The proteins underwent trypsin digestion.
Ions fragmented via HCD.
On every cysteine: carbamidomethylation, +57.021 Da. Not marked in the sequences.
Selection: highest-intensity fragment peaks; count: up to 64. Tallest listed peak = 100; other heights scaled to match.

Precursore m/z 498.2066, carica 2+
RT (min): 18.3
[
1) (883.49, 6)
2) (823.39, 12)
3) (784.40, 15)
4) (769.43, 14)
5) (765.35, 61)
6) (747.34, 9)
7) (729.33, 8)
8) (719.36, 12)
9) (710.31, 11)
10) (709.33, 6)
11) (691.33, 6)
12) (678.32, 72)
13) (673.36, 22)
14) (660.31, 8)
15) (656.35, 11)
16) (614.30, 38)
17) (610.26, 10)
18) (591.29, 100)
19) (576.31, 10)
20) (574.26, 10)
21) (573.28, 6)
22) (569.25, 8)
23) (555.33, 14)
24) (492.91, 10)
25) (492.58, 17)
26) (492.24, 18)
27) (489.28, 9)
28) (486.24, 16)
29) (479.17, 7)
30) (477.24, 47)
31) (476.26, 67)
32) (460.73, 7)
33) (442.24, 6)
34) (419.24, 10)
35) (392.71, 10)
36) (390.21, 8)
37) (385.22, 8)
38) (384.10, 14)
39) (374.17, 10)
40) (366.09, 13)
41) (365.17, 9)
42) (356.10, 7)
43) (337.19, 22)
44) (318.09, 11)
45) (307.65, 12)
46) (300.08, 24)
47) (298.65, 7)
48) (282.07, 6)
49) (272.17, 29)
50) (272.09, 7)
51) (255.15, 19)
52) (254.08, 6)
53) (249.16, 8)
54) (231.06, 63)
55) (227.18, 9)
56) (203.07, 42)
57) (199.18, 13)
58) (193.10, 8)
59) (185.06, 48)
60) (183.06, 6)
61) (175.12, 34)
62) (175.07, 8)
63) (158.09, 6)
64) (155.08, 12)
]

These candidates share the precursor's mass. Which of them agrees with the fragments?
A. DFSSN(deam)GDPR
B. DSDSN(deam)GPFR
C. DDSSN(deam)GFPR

Final answer: C, DDSSN(deam)GFPR. How many b and y ions does each candidate match? 2 for A, 7 for B and 9 for C.

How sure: 99%
Ion assignments:
| m/z | ion |
|---|---|
| 158.09 | y1-NH3 |
| 175.07 | internal SS |
| 175.12 | y1 |
| 203.07 | a2 |
| 231.06 | b2 |
| 255.15 | y2-NH3 |
| 272.17 | y2 |
| 300.08 | b3-H2O |
| 318.09 | b3 |
| 374.17 | y7-H2O(2+) |
| 419.24 | y3 |
| 476.26 | y4 |
| 574.26 | y5-NH3 |
| 591.29 | y5 |
| 660.31 | y6-H2O |
| 678.32 | y6 |
| 747.34 | y7-H2O |
| 765.35 | y7 |